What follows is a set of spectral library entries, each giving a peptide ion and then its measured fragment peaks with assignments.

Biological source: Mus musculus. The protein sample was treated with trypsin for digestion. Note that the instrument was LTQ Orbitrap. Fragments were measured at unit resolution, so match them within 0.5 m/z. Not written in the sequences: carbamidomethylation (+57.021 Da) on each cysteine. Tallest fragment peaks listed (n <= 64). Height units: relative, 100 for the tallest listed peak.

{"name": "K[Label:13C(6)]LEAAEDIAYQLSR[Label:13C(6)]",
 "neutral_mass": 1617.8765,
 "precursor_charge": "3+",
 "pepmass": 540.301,
 "peakList": [[181.23,6,"y1"],[268.17,26,"y2"],[336.94,16,"y5++"],[346.92,6],[372.14,8,"y6++"],[375.21,16],[381.31,35,"y3"],[424.67,8],[438.91,13,"b8++"],[453.35,6],[459.09,16],[460.04,9],[465.37,7,"b9-H2O++"],[468.17,17],[474.06,46,"b9++"],[474.91,7],[483.39,6],[485.87,7],[490.99,6],[495.08,28],[497.09,6],[498.10,6],[504.20,51],[504.91,14],[509.26,46,"y4"],[510.32,10,"y4 isotope"],[514.17,7],[515.81,16],[516.72,7],[517.97,18],[519.39,8,"b5"],[520.05,6],[522.21,45],[523.15,17],[524.42,8],[527.82,33],[528.72,17],[529.61,6],[531.15,100],[532.03,22],[533.81,14],[555.83,15,"b10++"],[611.10,14],[619.78,18,"b11++"],[622.59,12],[654.39,12,"y5-H2O"],[655.53,6,"y5-H2O isotope"],[662.27,7],[667.48,16,"b12-H2O++"],[672.49,60,"y5"],[676.20,49,"b12++"],[676.87,11],[719.76,26,"b13++"],[720.38,10],[724.07,25],[725.11,11],[743.34,30,"y6"],[744.53,7,"y6 isotope"],[763.43,12,"b7"],[813.31,11],[876.22,11],[947.22,15],[947.86,6],[976.51,11]]}
Certainty: very strong

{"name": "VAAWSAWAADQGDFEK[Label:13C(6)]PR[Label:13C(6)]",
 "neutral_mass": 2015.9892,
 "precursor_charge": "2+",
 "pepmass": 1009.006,
 "peakList": [[398.32,7],[412.38,16,"y3"],[416.30,4],[470.25,5],[497.30,8,"b5-H2O"],[515.38,6,"b5"],[541.43,14,"y4"],[568.03,14],[586.36,11,"b6"],[588.29,4],[611.45,4],[639.31,7],[657.34,9],[687.50,6],[688.44,51,"y5"],[689.60,4,"y5 isotope"],[711.25,4],[727.60,6],[728.43,5],[744.54,7,"a7"],[755.33,6],[772.32,9,"b7"],[795.58,13,"y14++"],[842.98,7],[843.65,9,"b8"],[844.30,8],[860.40,10,"y7"],[861.52,12],[870.31,4],[878.67,4],[888.63,15,"y15++"],[914.22,4],[915.16,9,"y16-H2O++"],[923.87,10,"y16++"],[924.59,12],[970.43,11,"y8-H2O"],[971.39,38],[972.58,13],[988.45,100,"y8"],[989.39,25,"y8 isotope"],[991.14,12],[992.14,4],[1000.08,14,"precursor-H2O++"],[1085.81,4],[1103.62,28,"y9"],[1104.68,4,"y9 isotope"],[1157.66,5],[1174.23,31,"y10"],[1174.84,21],[1175.73,18],[1214.71,4,"b12"],[1227.62,11,"y11-H2O"],[1245.62,56,"y11"],[1246.76,21,"y11 isotope"],[1329.51,8,"b13"],[1431.96,42,"y12"],[1432.91,13,"y12 isotope"],[1502.86,10,"y13"],[1503.94,6,"y13 isotope"],[1589.02,6],[1589.73,17,"y14"],[1590.99,6],[1605.66,6,"b15"],[1606.80,7,"b15 isotope"]]}
Certainty: very strong

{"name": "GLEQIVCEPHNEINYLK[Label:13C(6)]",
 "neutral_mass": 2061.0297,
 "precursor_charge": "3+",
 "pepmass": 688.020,
 "peakList": [[214.13,4],[260.31,4],[310.35,3],[327.24,5],[361.34,11],[367.16,5],[385.23,2],[393.19,3],[410.09,45,"b4-H2O"],[411.27,12,"b4-H2O isotope"],[428.10,16,"b4"],[452.05,4],[456.39,3],[474.48,3],[480.32,6],[506.27,3],[523.18,25,"b5-H2O"],[524.29,14],[541.28,15,"b5"],[545.72,3],[567.46,12,"y9++"],[582.45,2],[587.41,4],[588.46,3],[591.53,3],[620.32,3],[623.14,12],[624.96,5],[625.95,10],[631.18,7],[631.80,14,"y10++"],[640.23,8,"b6"],[644.37,92],[645.51,24],[652.14,8],[669.37,25,"y16+++"],[670.37,63],[671.44,19],[675.34,4],[676.30,7],[678.61,10],[709.92,2],[710.73,5],[711.93,51,"y11++"],[759.26,3],[760.05,8],[761.32,100,"y12++"],[761.98,23],[795.35,3],[800.30,5,"b7"],[816.21,3],[817.24,6],[818.08,41,"y13++"],[873.58,14],[880.91,4],[882.04,31,"y14++"],[911.46,3,"b8-H2O"],[928.98,5],[938.12,2],[946.37,14,"y15++ or b16-H2O++"],[947.04,5],[958.66,3],[967.93,2],[1087.48,3]]}
Certainty: very strong

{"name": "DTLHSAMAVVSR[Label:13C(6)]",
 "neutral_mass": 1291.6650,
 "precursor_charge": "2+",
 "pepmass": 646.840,
 "peakList": [[268.26,3,"y2"],[367.33,5,"y3"],[439.33,4,"a4"],[466.36,5,"y4"],[467.26,6,"b4"],[473.42,24],[482.35,31,"y9++"],[490.74,5],[491.46,9],[497.44,3],[529.75,6],[536.28,3,"b5-H2O"],[537.52,10,"y5"],[538.81,12,"y10++"],[554.34,9,"b5"],[556.48,3],[565.77,3],[574.21,16],[575.04,11],[580.42,6],[589.54,12,"y11++"],[593.02,6],[598.48,4],[599.27,3],[601.64,9],[602.50,4],[603.48,19],[604.43,18],[606.85,3],[607.49,4,"b6-H2O"],[609.85,7],[610.77,41],[614.00,4],[615.89,8],[616.65,6],[617.42,6],[619.95,5],[621.36,5],[622.69,16],[623.79,5],[624.78,10],[625.44,7,"b6"],[627.51,3],[628.55,45],[629.45,20],[630.54,8],[631.66,11],[632.76,11],[633.48,4],[634.48,10],[635.39,11],[636.09,9],[637.20,28],[638.01,100,"precursor-H2O++"],[668.51,14,"y6"],[716.87,3],[739.38,21,"y7"],[756.46,3,"b7"],[826.47,48,"y8"],[827.57,11],[860.64,4],[926.46,5,"b9"],[963.54,13,"y9"],[1025.42,3]]}
Certainty: very strong

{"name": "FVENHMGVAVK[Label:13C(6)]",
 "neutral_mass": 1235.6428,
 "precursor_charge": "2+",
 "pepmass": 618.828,
 "peakList": [[197.11,6],[219.13,12,"a2"],[271.22,5],[323.30,9,"y3"],[386.18,5],[431.41,9,"y8++"],[446.94,5],[463.51,6],[479.37,17,"y5"],[487.02,41],[495.96,32,"y9++"],[519.22,5],[537.14,10],[545.84,20],[546.47,31],[547.41,18],[550.77,9],[551.48,8],[559.69,6],[564.98,8],[570.18,11],[571.15,24],[573.12,18],[573.91,12],[575.50,12],[582.48,62],[583.40,22],[588.40,22],[589.31,9],[592.09,6],[594.11,48],[595.24,35],[600.24,21],[601.22,56],[602.08,7],[606.28,67],[607.13,15],[609.50,96,"precursor-H2O++"],[610.52,100],[611.47,6],[630.40,35],[631.46,6],[702.26,5],[708.42,6],[714.57,5],[739.90,5],[746.57,7],[747.76,11],[767.30,5],[861.42,20,"y8"],[862.68,7],[914.39,7,"b8"],[915.33,8],[965.56,30],[966.77,10],[967.57,5],[972.42,6,"y9-H2O"],[973.60,6,"y9-NH3"],[986.36,13],[990.46,17,"y9"],[991.60,11,"y9 isotope"],[1056.37,6],[1084.47,10,"b10"],[1085.52,20]]}
Certainty: very strong

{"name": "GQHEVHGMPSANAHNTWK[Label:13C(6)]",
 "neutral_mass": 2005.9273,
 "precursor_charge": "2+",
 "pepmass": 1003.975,
 "peakList": [[452.15,7,"b4"],[551.15,20,"b5"],[552.12,6,"b5 isotope"],[554.47,5],[582.29,13],[688.34,28,"b6"],[745.19,9,"b7"],[762.40,5,"y6"],[775.79,5],[784.81,9],[804.25,6],[813.80,6],[821.12,5],[826.30,7],[834.29,10],[848.40,7,"a8"],[858.35,8],[859.33,11,"b8-NH3 or y7-NH3"],[860.36,17],[876.36,85,"y7"],[877.25,20,"y7 isotope"],[896.92,5],[902.22,13],[903.53,7],[905.53,6],[910.59,13],[911.52,23,"y16++"],[912.35,5],[914.10,14],[914.90,7],[919.02,15],[928.11,48,"b17++"],[928.96,10],[932.44,32],[937.08,22],[947.29,6,"y8"],[958.98,10],[968.23,11],[969.56,7],[977.36,14],[978.25,13],[979.40,9],[981.80,5],[986.50,100],[987.51,14],[995.15,16,"precursor-H2O++"],[1114.44,14,"b11-NH3 or y10-NH3"],[1131.43,66,"y10 or b11"],[1132.55,26],[1262.52,8,"y11"],[1301.23,8],[1302.21,7],[1319.55,34,"y12"],[1320.65,26,"y12 isotope"],[1322.09,6],[1438.42,10],[1453.21,10],[1453.95,5],[1454.85,5],[1456.60,32,"y13"],[1457.69,15,"y13 isotope"],[1555.67,8,"y14"],[1556.72,7,"y14 isotope"],[1567.60,8,"b15"]]}
Certainty: very strong